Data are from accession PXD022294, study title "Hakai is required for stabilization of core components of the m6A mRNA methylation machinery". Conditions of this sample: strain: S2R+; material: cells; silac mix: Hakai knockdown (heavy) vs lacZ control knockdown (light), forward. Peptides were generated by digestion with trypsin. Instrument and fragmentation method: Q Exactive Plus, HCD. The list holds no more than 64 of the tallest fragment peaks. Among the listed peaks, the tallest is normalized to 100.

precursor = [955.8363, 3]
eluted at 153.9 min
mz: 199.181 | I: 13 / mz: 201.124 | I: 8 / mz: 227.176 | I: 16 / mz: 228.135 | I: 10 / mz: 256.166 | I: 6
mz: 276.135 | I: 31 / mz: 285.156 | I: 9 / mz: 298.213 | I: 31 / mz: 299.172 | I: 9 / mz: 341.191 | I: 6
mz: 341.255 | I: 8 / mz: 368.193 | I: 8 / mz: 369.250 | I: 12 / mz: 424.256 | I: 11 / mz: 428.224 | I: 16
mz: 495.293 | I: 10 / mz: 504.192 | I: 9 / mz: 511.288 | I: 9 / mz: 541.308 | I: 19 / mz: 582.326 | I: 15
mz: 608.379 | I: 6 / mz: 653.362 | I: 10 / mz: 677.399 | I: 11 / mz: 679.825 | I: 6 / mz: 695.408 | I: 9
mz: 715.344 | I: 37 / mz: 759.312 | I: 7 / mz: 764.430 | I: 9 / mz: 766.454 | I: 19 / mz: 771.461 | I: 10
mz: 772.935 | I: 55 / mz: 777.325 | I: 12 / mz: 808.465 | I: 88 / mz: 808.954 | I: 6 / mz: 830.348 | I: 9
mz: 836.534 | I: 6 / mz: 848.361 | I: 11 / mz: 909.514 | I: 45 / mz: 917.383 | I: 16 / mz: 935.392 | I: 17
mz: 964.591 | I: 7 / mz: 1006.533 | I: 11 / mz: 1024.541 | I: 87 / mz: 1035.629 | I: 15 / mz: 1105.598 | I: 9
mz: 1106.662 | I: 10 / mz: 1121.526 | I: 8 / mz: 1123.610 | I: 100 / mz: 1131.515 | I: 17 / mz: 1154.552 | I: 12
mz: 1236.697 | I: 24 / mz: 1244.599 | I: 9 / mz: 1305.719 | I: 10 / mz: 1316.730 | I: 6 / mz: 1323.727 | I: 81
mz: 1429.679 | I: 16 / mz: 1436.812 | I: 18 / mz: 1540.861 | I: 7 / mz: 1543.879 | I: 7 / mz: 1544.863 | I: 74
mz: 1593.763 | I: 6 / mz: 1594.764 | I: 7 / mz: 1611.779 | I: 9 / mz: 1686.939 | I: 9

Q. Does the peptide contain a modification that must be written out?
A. Yes, it bears N-ethylmaleimide on C3 and a heavy SILAC label on K27.

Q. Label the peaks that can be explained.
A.
199.181  int(IL-28)
201.124  int(IS)
227.176  int(IL)
228.135  int(LN)
276.135  b2
299.172  int(LNA)
341.191  y3
424.256  int(PVLN)
428.224  y4
495.293  int(PVLNA)
504.192  b3
541.308  y5
608.379  int(PVLNAI)
653.362  y13-18^2
759.312  b6-18
777.325  b6
808.465  y8
830.348  b7-18
848.361  b7
909.514  y9
917.383  b8-18
935.392  b8
1006.533  y10-18
1024.541  y10
1105.598  y11-18
1123.610  y11
1131.515  b10
1236.697  y12
1244.599  b11
1305.719  y13-18
1323.727  y13
1429.679  b13
1436.812  y14
1611.779  b15-18

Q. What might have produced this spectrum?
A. FQC[Nethylmaleimide]SSVASPVLNAISIVDTPGILSGEK[Label:13C(6)15N(2)] (99%)

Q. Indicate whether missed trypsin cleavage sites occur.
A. No missed cleavages.

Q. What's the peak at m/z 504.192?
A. The peak at m/z 504.192 belongs to b3, i.e. the first 3 residues (FQC), charge 1+.

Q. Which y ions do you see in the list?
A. y3, y4, y5, y8, y9, y10, y11, y12, y13 and y14.